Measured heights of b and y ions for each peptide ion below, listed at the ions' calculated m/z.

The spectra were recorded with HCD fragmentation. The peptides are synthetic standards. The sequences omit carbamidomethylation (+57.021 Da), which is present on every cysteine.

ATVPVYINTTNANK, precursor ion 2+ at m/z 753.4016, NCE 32
{147.113, 6.0} y1
{173.092, 20.0} b2
{261.156, 13.0} y2
{272.160, 2.0} b3
{332.193, 10.0} y3
{369.213, 5.0} b4
{446.236, 16.0} y4
{468.282, 1.0} b5
{519.764, 2.0} y9²⁺
{547.283, 17.0} y5
{569.299, 1.0} y10²⁺
{617.825, 58.0} y11²⁺
{648.331, 23.0} y6
{667.359, 6.0} y12²⁺
{762.374, 62.0} y7
{875.458, 46.0} y8
{1038.521, 100.0} y9
{1137.590, 21.0} y10
{1234.643, 69.0} y11
{1333.711, 2.0} y12

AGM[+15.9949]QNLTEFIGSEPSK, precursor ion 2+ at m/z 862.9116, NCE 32
{147.113, 8.0} y1
{234.145, 12.0} y2
{276.101, 29.0} b3
{331.198, 100.0} y3
{404.160, 8.0} b4
{460.240, 9.0} y4
{518.203, 10.0} b5
{547.272, 13.0} y5
{604.294, 71.0} y6
{631.287, 12.0} b6
{717.378, 30.0} y7
{732.334, 2.0} b7
{861.377, 3.0} b8
{864.446, 33.0} y8
{993.489, 30.0} y9
{1008.445, 3.0} b9
{1094.536, 71.0} y10
{1207.620, 25.0} y11
{1321.663, 21.0} y12
{1449.722, 7.0} y13

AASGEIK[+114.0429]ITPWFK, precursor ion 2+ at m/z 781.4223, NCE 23
{143.081, 3.0} b2
{147.113, 13.0} y1
{230.114, 3.0} b3
{294.181, 10.0} y2
{416.178, 25.0} b5
{480.261, 4.0} y3
{517.295, 2.0} y7²⁺
{529.262, 23.0} b6
{573.837, 11.0} y8²⁺
{577.313, 100.0} y4
{638.358, 4.0} y9²⁺
{666.869, 29.0} y10²⁺
{678.361, 61.0} y5
{708.370, 4.0} b12²⁺
{710.385, 79.0} y11²⁺
{745.904, 11.0} y12²⁺
{771.400, 36.0} b7
{791.445, 45.0} y6
{884.484, 48.0} b8
{985.531, 70.0} b9
{1033.583, 56.0} y7
{1082.584, 3.0} b10
{1146.667, 28.0} y8
{1268.663, 12.0} b11
{1275.710, 5.0} y9
{1332.731, 8.0} y10
{1415.732, 11.0} b12
{1419.763, 3.0} y11

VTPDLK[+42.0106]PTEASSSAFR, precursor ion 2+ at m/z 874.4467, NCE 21
{201.123, 2.0} b2
{526.287, 3.0} b5
{611.807, 1.0} y11²⁺
{668.349, 1.0} y12²⁺
{696.393, 16.0} b6
{725.358, 1.0} y7
{774.389, 100.0} y14²⁺
{824.912, 4.0} y15²⁺
{1052.501, 34.0} y10
{1222.606, 7.0} y11
{1335.690, 1.0} y12
{1547.770, 2.0} y14

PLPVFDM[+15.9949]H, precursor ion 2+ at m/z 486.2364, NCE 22
{156.077, 4.0} y1
{211.144, 41.0} b2
{303.112, 3.0} y2
{381.168, 57.0} y6²⁺
{407.265, 1.0} b4
{418.139, 1.0} y3
{437.710, 4.0} y7²⁺
{565.208, 6.0} y4
{664.276, 2.0} y5
{761.329, 100.0} y6
{874.413, 1.0} y7